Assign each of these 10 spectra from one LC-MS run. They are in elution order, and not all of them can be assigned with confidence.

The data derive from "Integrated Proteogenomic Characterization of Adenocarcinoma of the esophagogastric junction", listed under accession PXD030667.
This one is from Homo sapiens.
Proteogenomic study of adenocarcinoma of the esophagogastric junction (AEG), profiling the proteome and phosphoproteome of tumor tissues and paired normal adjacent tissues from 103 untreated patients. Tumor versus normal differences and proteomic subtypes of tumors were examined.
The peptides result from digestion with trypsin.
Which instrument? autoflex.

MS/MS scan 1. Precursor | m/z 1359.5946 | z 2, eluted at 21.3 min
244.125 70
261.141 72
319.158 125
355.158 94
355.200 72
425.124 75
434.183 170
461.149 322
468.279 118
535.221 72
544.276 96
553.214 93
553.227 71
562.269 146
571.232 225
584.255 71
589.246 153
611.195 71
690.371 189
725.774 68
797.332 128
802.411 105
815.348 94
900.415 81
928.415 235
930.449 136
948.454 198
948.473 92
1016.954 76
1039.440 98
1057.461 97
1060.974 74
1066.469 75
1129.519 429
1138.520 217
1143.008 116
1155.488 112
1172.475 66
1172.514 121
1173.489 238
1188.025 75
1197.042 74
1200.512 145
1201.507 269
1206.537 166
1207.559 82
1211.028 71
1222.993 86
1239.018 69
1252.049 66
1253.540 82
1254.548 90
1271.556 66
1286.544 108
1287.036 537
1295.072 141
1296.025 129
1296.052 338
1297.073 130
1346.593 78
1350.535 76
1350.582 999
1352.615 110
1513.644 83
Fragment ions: 319.158: y3 +GDK, 434.183: y4 +D, 690.371: y6 +KK, 948.473: y8 +EE, 1206.537: y10 +EE, 1016.954: y18++, 1129.519: y20++ +KP, 1295.072: y23++ +SED, 461.149: b4, 589.246: b5 +K, 815.348: b7 +PE, 928.415: b8 +I, 1057.461: b9 +E, 1172.514: b10 +D, 1271.556: b11 +V, 1143.008: b20++, 1200.512: b21++ +D, 1286.544: b23++ +GD, 244.125: y2-H2O, 544.276: y5-H2O, 930.449: y8-H2O, 571.232: b5-H2O, 797.332: b7-H2O, 1039.440: b9-H2O, 1155.488: b10-NH3, 1253.540: b11-H2O, 1254.548: b11-NH3, 1350.582: parent-H2O++, 355.200: internal KPE, 468.279: internal KPEI, 584.255: internal PEIED
Sequence: ESEDKPEIEDVGS[Dehydrated]DEEEEKKDGDK
Estimated probability: 70%
Next best: ESEDKPEIEDVGSD[Dehydrated]EEEEKKDGDK - 15%; other - 15%
Localization is not certain.

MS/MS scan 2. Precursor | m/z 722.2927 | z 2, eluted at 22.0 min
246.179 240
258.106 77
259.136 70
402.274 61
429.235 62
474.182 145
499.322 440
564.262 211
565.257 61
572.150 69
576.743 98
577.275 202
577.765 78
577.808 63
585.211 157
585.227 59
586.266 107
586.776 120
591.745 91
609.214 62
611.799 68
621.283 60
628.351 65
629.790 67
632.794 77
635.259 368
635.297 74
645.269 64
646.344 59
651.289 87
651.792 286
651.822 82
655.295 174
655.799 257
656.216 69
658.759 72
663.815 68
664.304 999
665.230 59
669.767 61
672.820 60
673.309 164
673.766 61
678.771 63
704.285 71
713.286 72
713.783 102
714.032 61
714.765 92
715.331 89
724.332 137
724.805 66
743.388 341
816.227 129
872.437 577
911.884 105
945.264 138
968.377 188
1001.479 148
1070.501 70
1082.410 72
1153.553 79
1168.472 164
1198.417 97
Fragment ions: 246.179: y2 +VK, 402.274: y4 +GV, 499.322: y5 +P, 743.388: y7 +DE, 872.437: y8 +E, 1001.479: y9 +E, 1168.472: y10 +S[Phospho], 635.259: y11++ +T, 678.771: y12++ +S, 572.150: b5, 816.227: b7 +ED, 945.264: b8 +E, 1198.417: b11 +PGV, 1070.501: y10-H3PO4, 586.266: y11-H3PO4++, 629.790: y12-H3PO4++, 669.767: y12-H2O++, 258.106: b3-H2O, 474.182: b5-H3PO4, 673.309: parent-H3PO4++, 713.286: parent-H2O++, 713.783: parent-NH3++
Sequence: SSTS[Phospho]EEDEPGVVK
Estimated probability: 95%
Next best: none found
PTMs: phosphorylation on S4 | Error: -7.3 ppm

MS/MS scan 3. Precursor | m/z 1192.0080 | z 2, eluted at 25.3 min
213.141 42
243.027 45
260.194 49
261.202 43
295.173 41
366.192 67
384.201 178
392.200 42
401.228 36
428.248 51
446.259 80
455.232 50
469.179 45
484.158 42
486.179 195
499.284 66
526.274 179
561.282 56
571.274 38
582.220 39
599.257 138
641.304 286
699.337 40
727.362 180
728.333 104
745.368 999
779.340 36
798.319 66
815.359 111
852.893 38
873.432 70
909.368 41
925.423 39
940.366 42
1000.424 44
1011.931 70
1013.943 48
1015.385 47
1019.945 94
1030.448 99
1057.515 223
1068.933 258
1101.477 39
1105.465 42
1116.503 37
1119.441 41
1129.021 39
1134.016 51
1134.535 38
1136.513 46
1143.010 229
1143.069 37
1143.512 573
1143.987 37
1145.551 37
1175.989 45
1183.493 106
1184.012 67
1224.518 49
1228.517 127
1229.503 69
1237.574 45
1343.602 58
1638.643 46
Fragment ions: 260.194: y2 +IK, 446.259: y4 +AD, 561.282: y5 +D, 745.368: y7 +PS, 873.432: y8 +Q, 1057.515: y10 +PS, 1224.518: y11 +S[Phospho], 1000.424: y19++, 1068.933: y20++ +H, 384.201: b3 +FVH, 455.232: b4 +A, 526.274: b5 +A, 641.304: b6 +D, 728.333: b7 +S, 815.359: b8 +S, 1030.448: b10 +QS, 1638.643: b15, 428.248: y4-H2O, 727.362: y7-H2O, 779.340: y15-H3PO4++, 1019.945: y20-H3PO4++, 366.192: b3-H2O, 925.423: b9-H2O, 1228.517: b12-H3PO4, 1143.010: parent-H3PO4++, 1183.493: parent-NH3++, 486.179: internal PSDAD, 1143.512: parent-H3PO4++ isotope
Sequence: FVHAADSSQSES[Phospho]PSQPSDADIK
Estimated probability: 98%
Next best: none found
PTMs: phosphorylation on S12 | Error: +0.1 ppm

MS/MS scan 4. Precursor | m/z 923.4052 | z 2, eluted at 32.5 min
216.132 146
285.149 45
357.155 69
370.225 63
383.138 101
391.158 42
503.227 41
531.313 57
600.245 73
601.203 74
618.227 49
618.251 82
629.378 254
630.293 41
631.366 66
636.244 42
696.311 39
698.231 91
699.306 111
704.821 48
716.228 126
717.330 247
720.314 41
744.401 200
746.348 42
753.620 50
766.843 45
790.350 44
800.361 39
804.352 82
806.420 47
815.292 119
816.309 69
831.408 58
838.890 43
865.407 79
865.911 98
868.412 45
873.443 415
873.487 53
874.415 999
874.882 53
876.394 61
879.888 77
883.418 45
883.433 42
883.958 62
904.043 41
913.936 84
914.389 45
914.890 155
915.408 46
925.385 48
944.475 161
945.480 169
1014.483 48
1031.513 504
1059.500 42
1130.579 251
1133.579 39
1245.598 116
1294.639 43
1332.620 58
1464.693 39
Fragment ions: 629.378: y5, 744.401: y6 +D, 873.443: y7 +E, 944.475: y8 +A, 1031.513: y9 +S, 1130.579: y10 +V, 1245.598: y11 +D, 1332.620: y12 +S, 879.888: y15++ +KS[Phospho]M, 216.132: b2 +SK, 383.138: b3 +S[Phospho], 601.203: b5 +MS, 716.228: b6 +D, 815.292: b7 +V, 1014.483: y9-NH3, 766.843: y14-H3PO4++, 503.227: b5-H3PO4, 618.251: b6-H3PO4, 698.231: b6-H2O, 717.330: b7-H3PO4, 804.352: b8-H3PO4, 874.415: parent-H3PO4++, 914.389: parent-H2O++, 914.890: parent-NH3++, 945.480: y8 isotope
Sequence: SKS[Phospho]MSDVSAEDVQNLR
Estimated probability: 95%
Next best: none found
PTMs: phosphorylation on S3 | Error: -0.9 ppm

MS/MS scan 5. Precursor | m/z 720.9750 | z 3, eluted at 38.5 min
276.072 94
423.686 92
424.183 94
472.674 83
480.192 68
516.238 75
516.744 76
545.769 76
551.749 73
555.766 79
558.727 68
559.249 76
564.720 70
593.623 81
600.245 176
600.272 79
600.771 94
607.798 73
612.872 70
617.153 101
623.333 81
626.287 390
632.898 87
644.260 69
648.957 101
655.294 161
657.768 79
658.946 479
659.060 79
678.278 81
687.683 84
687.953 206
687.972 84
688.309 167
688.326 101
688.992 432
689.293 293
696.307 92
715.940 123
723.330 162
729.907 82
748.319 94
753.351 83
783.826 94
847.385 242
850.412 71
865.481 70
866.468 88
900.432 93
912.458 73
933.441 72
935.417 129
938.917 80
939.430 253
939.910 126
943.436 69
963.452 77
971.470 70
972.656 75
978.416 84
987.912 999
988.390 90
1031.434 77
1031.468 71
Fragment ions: 847.385: y7, 1031.468: y9 +PS, 516.238: y9++, 748.319: y13++, 987.912: y17++, 658.946: y17+++, 1031.434: y18++ +S, 687.953: y18+++, 963.452: b9, 657.768: b12++ +S[Phospho]PS, 938.917: y17-H3PO4++, 865.481: b9-H3PO4, 516.744: b10-H3PO4++, 688.326: parent-H3PO4+++
Sequence: VSPSKS[Phospho]PSLS[Phospho]PSPPS[Phospho]PLEK
Estimated probability: 30%
Next best: other - 70%

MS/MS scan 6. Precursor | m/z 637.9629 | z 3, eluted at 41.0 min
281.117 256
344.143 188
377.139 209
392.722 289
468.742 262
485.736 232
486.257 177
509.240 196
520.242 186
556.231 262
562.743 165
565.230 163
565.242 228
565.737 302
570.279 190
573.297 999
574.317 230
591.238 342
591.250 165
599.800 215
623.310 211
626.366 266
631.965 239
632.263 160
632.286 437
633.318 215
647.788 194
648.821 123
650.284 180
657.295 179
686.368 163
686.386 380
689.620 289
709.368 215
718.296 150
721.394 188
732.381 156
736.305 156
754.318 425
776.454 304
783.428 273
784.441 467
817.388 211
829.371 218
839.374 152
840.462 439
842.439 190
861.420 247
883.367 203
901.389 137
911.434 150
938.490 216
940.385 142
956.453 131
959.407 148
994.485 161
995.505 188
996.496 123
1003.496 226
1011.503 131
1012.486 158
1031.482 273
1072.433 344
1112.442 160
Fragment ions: 573.297: y7, 686.386: y8 +L, 783.428: y9 +P, 840.462: y10 +G, 1011.503: y12 +GN, 623.310: y14++ +SF, 754.318: b6, 901.389: b7 +F, 1072.433: b9 +GN, 565.242: b10++ +G, 468.742: y11-H2O++, 994.485: y12-NH3, 736.305: b6-H2O, 883.367: b7-H2O, 940.385: b8-H2O, 1031.482: b10-H3PO4, 1112.442: b10-NH3, 556.231: b10-H2O++, 631.965: parent-H2O+++, 632.286: parent-NH3+++, 956.453: parent++
Sequence: RES[Phospho]LTSFGNGPLSAGGPGK
Estimated probability: 55%
Next best: RESLT[Phospho]SFGNGPLSAGGPGK - 15%; RESLTS[Phospho]FGNGPLSAGGPGK - 5%; other - 25%
Localization is not certain.

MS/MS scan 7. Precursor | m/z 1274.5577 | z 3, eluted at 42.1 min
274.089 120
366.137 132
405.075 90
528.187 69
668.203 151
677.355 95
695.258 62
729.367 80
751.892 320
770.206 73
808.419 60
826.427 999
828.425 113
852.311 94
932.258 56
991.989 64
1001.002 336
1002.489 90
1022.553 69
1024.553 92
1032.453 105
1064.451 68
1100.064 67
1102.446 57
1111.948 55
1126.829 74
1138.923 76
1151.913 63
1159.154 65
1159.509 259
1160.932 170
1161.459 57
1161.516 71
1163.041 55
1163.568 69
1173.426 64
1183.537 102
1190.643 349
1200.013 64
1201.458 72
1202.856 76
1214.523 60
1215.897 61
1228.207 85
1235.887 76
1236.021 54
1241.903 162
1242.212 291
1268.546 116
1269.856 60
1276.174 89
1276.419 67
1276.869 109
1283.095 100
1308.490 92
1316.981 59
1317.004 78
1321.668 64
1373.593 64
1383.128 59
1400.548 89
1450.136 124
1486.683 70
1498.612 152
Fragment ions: 729.367: y7, 826.427: y8 +P, 1022.553: y10 +PV, 1190.643: y12 +PA, 751.892: y15++ +PNT, 1001.002: y20++, 1183.537: y23++ +PST[Phospho], 668.203: b6, 932.258: b8 +PS[Phospho], 1400.548: b26++, 1498.612: b28++ +PV, 808.419: y8-H2O, 991.989: y20-H2O++, 1151.913: b21-NH3++, 1241.903: parent-H3PO4+++, 1268.546: parent-H2O+++
Sequence: MSQPGS[Phospho]PS[Phospho]PKTPTPST[Phospho]PGDTQPNTPAPVPPAEDGIK
Estimated probability: 10%
Next best: MSQPGS[Phospho]PS[Phospho]PKTPT[Phospho]PSTPGDTQPNTPAPVPPAEDGIK - 10%; MSQPGS[Phospho]PS[Phospho]PKT[Phospho]PTPSTPGDTQPNTPAPVPPAEDGIK - 5%; MSQPGS[Phospho]PS[Phospho]PKTPTPS[Phospho]TPGDTQPNTPAPVPPAEDGIK - 5%; other - 70%
Localization is not certain.

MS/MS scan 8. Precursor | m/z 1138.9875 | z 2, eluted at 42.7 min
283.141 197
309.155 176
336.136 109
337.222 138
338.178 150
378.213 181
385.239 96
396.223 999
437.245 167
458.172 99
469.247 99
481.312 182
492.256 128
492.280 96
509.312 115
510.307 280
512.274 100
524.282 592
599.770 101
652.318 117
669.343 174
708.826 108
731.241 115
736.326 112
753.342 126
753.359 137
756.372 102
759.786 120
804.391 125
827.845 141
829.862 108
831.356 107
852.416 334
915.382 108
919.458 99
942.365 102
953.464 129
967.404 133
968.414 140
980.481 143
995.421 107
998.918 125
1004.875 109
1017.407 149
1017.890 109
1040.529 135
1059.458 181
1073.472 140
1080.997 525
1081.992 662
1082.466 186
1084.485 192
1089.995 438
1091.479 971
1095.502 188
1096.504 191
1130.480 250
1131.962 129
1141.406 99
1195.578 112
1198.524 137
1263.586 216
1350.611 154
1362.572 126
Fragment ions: 338.178: y2 +YR, 437.245: y3 +V, 524.282: y4 +S, 753.359: y6 +ND, 852.416: y7 +V, 980.481: y8 +Q, 1095.502: y9 +D, 283.141: b3 +PGQ, 396.223: b4 +L, 509.312: b5 +I, 669.343: b6 +C[Carbamidomethyl], 736.326: y6-NH3, 1263.586: y11-H3PO4, 1350.611: y12-H3PO4, 378.213: b4-H2O, 492.280: b5-NH3, 652.318: b6-NH3, 1084.485: b10-H3PO4, 481.312: a5, 1089.995: parent-H3PO4++, 1130.480: parent-NH3++, 1096.504: y9 isotope
Sequence: PGQLIC[Carbamidomethyl]C[Carbamidomethyl]SS[Phospho]VDQVNDSVYR
Estimated probability: 85%
Next best: PGQLIC[Carbamidomethyl]C[Carbamidomethyl]S[Phospho]SVDQVNDSVYR - 10%
Localization is not certain.
PTMs: carbamidomethylation on C6, carbamidomethylation on C7 and phosphorylation on S9 | Error: +0.1 ppm

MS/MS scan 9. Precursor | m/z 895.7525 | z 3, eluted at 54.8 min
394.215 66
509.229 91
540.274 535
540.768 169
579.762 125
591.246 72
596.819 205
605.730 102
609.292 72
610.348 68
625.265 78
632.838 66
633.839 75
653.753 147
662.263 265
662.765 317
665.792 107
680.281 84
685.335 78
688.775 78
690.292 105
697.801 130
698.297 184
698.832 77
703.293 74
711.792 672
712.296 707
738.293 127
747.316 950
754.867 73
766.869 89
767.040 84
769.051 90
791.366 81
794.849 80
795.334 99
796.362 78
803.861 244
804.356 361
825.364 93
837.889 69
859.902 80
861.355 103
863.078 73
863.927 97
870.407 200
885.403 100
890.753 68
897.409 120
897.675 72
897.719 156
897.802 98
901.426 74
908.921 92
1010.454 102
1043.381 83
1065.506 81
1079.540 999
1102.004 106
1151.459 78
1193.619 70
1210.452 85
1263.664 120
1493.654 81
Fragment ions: 1079.540: y10, 540.274: y10++, 596.819: y11++ +L, 1263.664: y12 +A, 662.263: b12++, 711.792: b13++ +V, 1493.654: b14 +A, 747.316: b14++, 803.861: b15++ +L, 908.921: b17++ +PL, 653.753: b12-NH3++, 703.293: b13-NH3++, 754.867: b15-H3PO4++, 794.849: b15-H2O++, 795.334: b15-NH3++, 662.765: b12++ isotope, 712.296: b13++ isotope, 804.356: b15++ isotope
Sequence: RGPLTSGS[Phospho]DEENVALPLGDNVLTHN
Estimated probability: 30%
Next best: RGPLTS[Phospho]GSDEENVALPLGDNVLTHN - 15%; RGPLT[Phospho]SGSDEENVALPLGDNVLTHN - 10%; other - 45%
Localization is not certain.

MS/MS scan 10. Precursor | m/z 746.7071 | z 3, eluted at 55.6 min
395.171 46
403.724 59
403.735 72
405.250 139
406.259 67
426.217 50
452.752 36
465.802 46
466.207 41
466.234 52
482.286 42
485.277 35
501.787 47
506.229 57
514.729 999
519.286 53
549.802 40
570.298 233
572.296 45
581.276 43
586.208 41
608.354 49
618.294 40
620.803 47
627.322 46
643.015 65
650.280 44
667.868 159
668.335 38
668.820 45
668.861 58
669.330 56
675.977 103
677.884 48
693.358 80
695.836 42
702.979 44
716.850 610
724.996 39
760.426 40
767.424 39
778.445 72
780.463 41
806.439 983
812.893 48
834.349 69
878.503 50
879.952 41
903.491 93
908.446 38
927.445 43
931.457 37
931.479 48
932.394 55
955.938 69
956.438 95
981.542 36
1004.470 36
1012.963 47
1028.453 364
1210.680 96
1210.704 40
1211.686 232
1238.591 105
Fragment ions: 570.298: y6, 834.349: y8 +PS[Phospho], 466.207: y9++ +P, 1028.453: y10 +P, 514.729: y10++, 1238.591: y12 +PL, 716.850: y14++ +PP, 693.358: b8, 806.439: b9 +L, 903.491: b10 +P, 1210.680: b13 +PPL, 667.868: y14-H3PO4++, 778.445: a9, 405.250: internal LPPP
Sequence: PGAEGAPLLPPPLPPPS[Phospho]PPGSGR
Estimated probability: 90%
Next best: none found
PTMs: phosphorylation on S17 | Error: -11.2 ppm